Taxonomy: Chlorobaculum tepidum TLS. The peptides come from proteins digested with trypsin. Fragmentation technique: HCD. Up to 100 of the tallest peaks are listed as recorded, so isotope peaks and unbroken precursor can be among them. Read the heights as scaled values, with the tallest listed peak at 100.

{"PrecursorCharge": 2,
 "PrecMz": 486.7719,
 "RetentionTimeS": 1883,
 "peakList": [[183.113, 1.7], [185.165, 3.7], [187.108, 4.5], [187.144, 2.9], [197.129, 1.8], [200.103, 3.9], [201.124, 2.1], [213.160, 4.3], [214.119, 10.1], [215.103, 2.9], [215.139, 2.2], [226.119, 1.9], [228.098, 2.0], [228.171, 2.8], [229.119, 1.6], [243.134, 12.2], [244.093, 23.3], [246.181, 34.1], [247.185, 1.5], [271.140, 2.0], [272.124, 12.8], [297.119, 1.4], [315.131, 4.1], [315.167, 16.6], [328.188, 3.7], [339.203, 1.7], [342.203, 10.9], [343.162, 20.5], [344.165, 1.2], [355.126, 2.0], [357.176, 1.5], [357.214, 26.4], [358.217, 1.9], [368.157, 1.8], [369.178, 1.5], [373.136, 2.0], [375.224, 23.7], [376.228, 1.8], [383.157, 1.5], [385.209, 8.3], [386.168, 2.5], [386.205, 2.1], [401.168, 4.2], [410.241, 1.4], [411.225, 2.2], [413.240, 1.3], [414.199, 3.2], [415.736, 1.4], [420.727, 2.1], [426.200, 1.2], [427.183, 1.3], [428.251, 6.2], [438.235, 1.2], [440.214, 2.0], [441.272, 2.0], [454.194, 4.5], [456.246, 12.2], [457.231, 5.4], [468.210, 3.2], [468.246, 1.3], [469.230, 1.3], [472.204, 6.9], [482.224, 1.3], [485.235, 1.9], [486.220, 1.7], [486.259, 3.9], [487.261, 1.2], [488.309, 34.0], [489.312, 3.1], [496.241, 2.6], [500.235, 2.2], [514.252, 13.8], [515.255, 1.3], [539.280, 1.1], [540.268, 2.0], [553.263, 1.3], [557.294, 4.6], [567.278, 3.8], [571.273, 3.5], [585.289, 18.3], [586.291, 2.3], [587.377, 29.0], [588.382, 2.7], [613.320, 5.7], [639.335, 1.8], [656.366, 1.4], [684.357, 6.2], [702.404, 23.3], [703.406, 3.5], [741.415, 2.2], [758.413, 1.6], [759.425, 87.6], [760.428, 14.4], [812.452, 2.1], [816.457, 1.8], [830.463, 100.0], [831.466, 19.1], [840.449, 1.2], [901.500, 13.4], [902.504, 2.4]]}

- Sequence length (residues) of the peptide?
  It contains 10 residues.

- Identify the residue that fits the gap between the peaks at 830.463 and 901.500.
  Difference 71.037, in line with alanine (A) (residue mass 71.037).

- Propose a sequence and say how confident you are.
  AAAGDVIEVK
P(correct): 0.99

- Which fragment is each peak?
  830.46: y8+
759.43: y7+
246.18: y2+
587.38: y5+
357.21: y3-H2O+
375.22: y3+
244.09: int. AGD
702.40: y6+
343.16: int. AGDV
831.47: y8+ M+1
760.43: y7+ M+1
901.50: y9+
272.12: int. GDV
243.13: int. IE
342.20: int. VIE
214.12: b3+
385.21: int. GDVI
457.23: int. DVIE
187.11: int. DV-CO
213.16: int. VI
315.13: int. AAGD
200.10: int. AAG
328.19: int. DVI
185.17: int. VI-CO
703.41: y6+ M+1
215.10: int. DV
228.17: y2-H2O+
588.38: y5+ M+1
386.17: b5+
902.50: y9+ M+1
215.14: int. IE-CO
741.42: y7-H2O+
812.45: y8-H2O+
201.12: int. EV-CO
441.27: int. VIEV
271.14: b4+
358.22: y3-H2O+ M+1
368.16: b5-H2O+
376.23: y3+ M+1
229.12: int. EV
247.19: y2+ M+1
415.74: y8++
344.17: int. AGDV M+1

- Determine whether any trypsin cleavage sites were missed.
  No missed sites.